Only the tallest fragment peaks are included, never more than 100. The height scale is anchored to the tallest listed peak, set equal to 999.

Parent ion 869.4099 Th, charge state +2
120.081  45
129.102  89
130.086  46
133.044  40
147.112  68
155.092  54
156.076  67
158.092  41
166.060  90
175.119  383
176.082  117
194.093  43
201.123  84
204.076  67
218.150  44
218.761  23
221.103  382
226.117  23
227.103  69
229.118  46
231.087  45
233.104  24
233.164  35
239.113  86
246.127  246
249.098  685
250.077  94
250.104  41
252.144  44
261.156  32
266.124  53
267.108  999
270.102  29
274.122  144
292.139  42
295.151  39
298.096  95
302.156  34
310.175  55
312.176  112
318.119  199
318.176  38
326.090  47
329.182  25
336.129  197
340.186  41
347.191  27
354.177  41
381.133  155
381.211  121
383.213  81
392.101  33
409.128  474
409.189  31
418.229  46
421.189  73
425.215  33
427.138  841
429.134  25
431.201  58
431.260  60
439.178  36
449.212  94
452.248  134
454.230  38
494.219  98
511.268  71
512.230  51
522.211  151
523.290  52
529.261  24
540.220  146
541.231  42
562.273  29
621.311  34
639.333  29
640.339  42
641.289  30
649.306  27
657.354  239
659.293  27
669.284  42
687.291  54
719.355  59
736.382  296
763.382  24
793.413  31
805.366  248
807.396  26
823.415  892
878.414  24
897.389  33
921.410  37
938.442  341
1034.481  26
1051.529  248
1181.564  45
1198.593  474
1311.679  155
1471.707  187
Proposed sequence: EHC[Carbamidomethyl]IFLDSPQQAHR
Estimated confidence: near certain, 99%
Chemical formula: C74H112N24O23S | Monoisotopic mass: 1736.8053 Da | Error: -0.0 ppm | Share of listed intensity explained: 67% | Bond coverage: 12 of 13 | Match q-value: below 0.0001 | Protein match: NADH dehydrogenase (ndh, B4EVE9) | Neutral mass: 1736.805 Da | Order taken from the database: E1-H2
Fragment ions: 267.108 b2, 823.415 y7, 427.138 b3, 249.098 b2-H2O, 1198.593 y10, 409.128 b3-H2O, 175.119 y1, 938.442 y8, 736.382 y6, 1051.529 y9, 246.127 C[Carbamidomethyl]I-CO internal, 1471.707 y12, 1311.679 y11, 522.211 b4-H2O, 540.220 b4, 274.122 C[Carbamidomethyl]I internal, 312.176 y2, 298.096 HC[Carbamidomethyl] internal, 239.113 a2, 201.123 LD-CO internal, 383.213 y3, 421.189 C[Carbamidomethyl]IF internal, 511.268 y4, 719.355 y6-NH3, 687.291 b5, 512.230 a4, 229.118 LD internal, 120.081 imm. F, 1181.564 y10-NH3, 669.284 b5-H2O, 158.092 y1-NH3, 354.177 PQQ internal, 133.044 imm. C(cam), 295.151 y2-NH3, 921.410 y8-NH3, 425.215 PQQA internal, 897.389 b7-H2O, 270.102 HC[Carbamidomethyl]-CO internal, 639.333 y5, 562.273 PQQAH internal, 659.293 a5, 226.117 PQ internal

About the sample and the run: Species in the dataset: Candida albicans and Proteus mirabilis HI4320. Sample details: strain: HI4320; medium: KBM cell culture medium; treatment: none (unconditioned medium); time: 5 h. Enzyme: trypsin. The mass spectrometer used for acquisition was Q Exactive HF.